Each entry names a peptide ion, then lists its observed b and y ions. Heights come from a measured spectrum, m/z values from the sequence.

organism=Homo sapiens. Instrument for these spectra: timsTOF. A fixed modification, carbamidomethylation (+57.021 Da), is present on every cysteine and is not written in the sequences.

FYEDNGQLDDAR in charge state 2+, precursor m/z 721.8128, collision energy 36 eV
774.374=1.00 <y7>
589.294=0.44 <y5>
1132.487=0.40 <y10>
440.182=0.35 <b3>
311.139=0.33 <b2>
1197.469=0.32 <b10>
888.417=0.31 <y8>
476.210=0.30 <y4>
1003.444=0.29 <y9>
1268.507=0.22 <b11>
246.156=0.20 <y2>
717.353=0.19 <y6>
361.183=0.18 <y3>
669.251=0.16 <b5>
854.332=0.15 <b7>
726.273=0.14 <b6>
1295.550=0.14 <y11>
967.416=0.13 <b8>
555.209=0.11 <b4>
1082.443=0.09 <b9>

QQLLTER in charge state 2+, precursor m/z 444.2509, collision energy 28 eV
631.377=1.00 <y5>
405.209=0.74 <y3>
518.293=0.56 <y4>
257.124=0.16 <b2>
304.162=0.13 <y2>
713.383=0.10 <b6>
759.436=0.05 <y6>

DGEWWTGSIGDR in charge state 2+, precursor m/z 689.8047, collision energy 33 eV
604.305=1.00 <y6>
705.353=0.82 <y7>
891.432=0.73 <y8>
488.178=0.45 <b4>
775.305=0.39 <b6>
347.167=0.38 <y3>
302.098=0.34 <b3>
290.146=0.29 <y2>
1077.511=0.24 <y9>
919.358=0.18 <b8>
547.283=0.16 <y5>
674.257=0.16 <b5>